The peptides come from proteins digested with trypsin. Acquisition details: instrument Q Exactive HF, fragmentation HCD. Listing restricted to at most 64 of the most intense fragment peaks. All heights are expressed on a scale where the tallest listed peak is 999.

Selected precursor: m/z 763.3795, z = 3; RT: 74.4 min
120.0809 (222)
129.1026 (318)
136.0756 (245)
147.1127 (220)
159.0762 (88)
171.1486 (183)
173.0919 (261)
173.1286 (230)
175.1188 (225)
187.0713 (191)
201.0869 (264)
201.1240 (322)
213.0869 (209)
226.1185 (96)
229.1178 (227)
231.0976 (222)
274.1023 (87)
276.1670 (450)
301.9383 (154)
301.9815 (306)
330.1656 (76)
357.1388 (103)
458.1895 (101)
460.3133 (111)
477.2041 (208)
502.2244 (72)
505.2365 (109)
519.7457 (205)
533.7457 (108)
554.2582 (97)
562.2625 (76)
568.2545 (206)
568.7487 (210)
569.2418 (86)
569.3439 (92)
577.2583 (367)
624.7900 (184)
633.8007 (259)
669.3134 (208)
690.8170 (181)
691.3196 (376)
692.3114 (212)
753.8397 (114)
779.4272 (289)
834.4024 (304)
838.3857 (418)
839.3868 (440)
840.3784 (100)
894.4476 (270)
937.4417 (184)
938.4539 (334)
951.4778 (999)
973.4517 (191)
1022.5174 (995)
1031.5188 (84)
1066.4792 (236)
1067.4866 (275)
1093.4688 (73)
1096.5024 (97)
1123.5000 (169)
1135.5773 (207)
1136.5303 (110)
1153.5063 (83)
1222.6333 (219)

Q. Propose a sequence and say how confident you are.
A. AEKDHEENLSLAGDGFDTVIK - very likely, 90%

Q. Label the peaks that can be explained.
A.
- 120.0809: imm F
- 129.1026: y1-H2O
- 147.1127: y1
- 173.0919: a2
- 173.1286: int(LS-CO)
- 201.0869: b2
- 201.1240: int(LS)
- 460.3133: y4
- 477.2041: b8++
- 533.7457: b9++
- 568.2545: b10-H2O++
- 568.7487: b10-NH3++
- 577.2583: b10++
- 624.7900: b11-H2O++
- 633.8007: b11++
- 669.3134: b12++
- 779.4272: y7
- 894.4476: y8
- 951.4778: y9
- 1022.5174: y10
- 1066.4792: b9
- 1067.4866: b9 isotope
- 1153.5063: b10
- 1222.6333: y12
Looks chimeric with: SGPDTEVFWNDTR, 2+, precursor 762.34. Ions: y1 175.1188, y2 276.1670, b4 357.1388, b5 458.1895, y4 505.2365, y5 691.3196, y6 838.3857